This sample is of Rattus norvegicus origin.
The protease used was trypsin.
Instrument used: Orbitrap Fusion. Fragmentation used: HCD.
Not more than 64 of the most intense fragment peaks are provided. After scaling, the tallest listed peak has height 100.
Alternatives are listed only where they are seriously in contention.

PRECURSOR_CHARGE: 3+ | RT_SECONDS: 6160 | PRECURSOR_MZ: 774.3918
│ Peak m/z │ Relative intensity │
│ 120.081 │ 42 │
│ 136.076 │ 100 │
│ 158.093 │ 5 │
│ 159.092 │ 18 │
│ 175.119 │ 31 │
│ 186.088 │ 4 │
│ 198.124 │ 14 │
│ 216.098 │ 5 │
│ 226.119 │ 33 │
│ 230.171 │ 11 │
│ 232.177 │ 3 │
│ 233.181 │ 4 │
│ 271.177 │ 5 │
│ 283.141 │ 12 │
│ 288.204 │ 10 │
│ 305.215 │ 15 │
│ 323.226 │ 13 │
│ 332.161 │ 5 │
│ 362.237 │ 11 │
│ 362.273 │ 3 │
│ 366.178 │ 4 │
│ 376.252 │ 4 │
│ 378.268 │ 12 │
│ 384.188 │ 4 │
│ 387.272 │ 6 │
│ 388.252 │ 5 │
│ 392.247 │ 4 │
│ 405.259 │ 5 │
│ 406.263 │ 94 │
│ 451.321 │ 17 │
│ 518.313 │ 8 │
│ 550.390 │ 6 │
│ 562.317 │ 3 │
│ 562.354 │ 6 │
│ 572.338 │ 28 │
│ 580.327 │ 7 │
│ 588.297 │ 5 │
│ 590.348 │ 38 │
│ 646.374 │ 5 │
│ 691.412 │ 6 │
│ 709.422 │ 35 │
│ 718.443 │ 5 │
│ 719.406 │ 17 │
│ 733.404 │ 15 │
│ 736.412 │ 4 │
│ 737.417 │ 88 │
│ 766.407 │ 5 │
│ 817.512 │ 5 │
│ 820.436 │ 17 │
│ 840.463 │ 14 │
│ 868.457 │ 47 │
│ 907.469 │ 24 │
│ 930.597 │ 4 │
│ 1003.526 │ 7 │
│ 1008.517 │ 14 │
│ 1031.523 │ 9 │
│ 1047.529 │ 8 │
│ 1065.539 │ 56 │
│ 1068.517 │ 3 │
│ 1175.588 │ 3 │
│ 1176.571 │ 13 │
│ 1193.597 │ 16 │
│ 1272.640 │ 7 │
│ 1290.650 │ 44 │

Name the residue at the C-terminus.
R, that is, arginine.

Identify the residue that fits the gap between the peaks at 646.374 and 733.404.
That is a gap of 87.030, so it matches serine (S) (residue mass 87.032).

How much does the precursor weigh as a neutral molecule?
With 1.00728 as the proton mass, (m/z − 1.00728) × 3 = 2320.154 Da.

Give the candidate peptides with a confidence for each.
1. [+304.2071]-TPSFMYPQGTSSSQMVLR, 99%

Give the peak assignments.
- imm Y, 136.08
- b1, 406.26
- b4, 737.42
- y10, 1065.54
- b5, 868.46
- y12, 1290.65
- imm F, 120.08
- b3, 590.35
- a4, 709.42
- PQ internal, 226.12
- y1, 175.12
- b3-H2O, 572.34
- y8, 907.47
- b4-H2O, 719.41
- y7, 820.44
- y11, 1193.60
- intact tag, 305.22
- y6, 733.40
- a5, 840.46
- PQ-CO internal, 198.12
- y9, 1008.52
- y11-NH3, 1176.57
- PQG internal, 283.14
- a1, 378.27
- y2, 288.20
- b6, 1031.52
- y4, 518.31
- y10-H2O, 1047.53
- y12-H2O, 1272.64
- a6, 1003.53
- y3, 387.27
- a3, 562.35
- y1-NH3, 158.09
- y2-NH3, 271.18
- SQ internal, 216.10
- y5, 646.37
- PSF internal, 332.16
- y11-H2O 2+, 588.30
- PQGT internal, 384.19
- QG internal, 186.09
- y11-H2O, 1175.59